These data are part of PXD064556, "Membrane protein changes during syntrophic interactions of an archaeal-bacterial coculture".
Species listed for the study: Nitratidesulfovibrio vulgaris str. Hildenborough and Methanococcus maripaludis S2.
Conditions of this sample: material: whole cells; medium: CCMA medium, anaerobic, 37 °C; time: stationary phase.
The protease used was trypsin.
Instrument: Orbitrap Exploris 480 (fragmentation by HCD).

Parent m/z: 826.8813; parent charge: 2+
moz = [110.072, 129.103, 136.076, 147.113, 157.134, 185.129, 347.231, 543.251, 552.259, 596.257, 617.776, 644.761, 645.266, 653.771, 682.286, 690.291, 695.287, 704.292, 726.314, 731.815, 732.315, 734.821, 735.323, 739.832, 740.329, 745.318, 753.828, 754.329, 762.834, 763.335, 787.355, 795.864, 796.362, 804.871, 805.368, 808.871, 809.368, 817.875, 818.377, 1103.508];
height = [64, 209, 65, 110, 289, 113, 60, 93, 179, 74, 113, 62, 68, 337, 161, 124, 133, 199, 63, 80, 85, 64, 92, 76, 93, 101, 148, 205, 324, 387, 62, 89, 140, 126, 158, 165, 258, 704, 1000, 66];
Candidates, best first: no confident match